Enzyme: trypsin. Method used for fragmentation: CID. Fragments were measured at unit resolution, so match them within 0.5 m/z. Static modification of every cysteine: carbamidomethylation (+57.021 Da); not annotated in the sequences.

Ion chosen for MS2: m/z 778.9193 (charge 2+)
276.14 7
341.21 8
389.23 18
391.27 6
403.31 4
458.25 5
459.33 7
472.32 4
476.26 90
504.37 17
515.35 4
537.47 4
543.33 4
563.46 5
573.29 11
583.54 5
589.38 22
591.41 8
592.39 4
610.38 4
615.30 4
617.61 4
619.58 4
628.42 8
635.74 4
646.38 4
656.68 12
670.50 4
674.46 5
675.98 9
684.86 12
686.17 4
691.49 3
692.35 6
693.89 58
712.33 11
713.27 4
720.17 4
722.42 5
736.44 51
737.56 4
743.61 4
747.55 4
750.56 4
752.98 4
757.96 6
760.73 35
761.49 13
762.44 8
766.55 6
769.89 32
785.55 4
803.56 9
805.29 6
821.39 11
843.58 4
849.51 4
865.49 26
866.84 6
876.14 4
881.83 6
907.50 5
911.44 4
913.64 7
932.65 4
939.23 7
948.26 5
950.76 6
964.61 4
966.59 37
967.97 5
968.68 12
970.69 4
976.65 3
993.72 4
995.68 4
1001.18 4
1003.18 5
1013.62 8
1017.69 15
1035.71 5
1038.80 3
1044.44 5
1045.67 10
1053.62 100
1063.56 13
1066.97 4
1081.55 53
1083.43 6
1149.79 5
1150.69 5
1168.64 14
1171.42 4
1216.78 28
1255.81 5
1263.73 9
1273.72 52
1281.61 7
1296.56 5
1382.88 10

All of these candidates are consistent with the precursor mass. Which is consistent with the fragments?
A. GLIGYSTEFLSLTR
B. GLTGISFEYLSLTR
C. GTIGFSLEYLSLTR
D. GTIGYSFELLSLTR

A = GLIGYSTEFLSLTR. b and y ions matched: 22 for A, 15 for B, 15 for C and 11 for D.

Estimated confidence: almost certain, 99%
Fragment assignments:
mz,ion
276.14,y2+
341.21,b4+
389.23,y3+
459.33,y4-NH3+
476.26,y4+
504.37,b5+
563.46,a6+
573.29,b6-H2O+
589.38,y5+
591.41,b6+
674.46,b7-H2O+
684.86,y12-H2O++
692.35,b7+
693.89,y12++
736.44,y6+
737.56,y6+ 13C
769.89,parent-H2O++
803.56,b8-H2O+
821.39,b8+
865.49,y7+
966.59,y8+
968.68,b9+
1053.62,y9+
1063.56,b10-H2O+
1081.55,b10+
1150.69,b11-H2O+
1168.64,b11+
1216.78,y10+
1263.73,b12-H2O+
1273.72,y11+
1382.88,b13+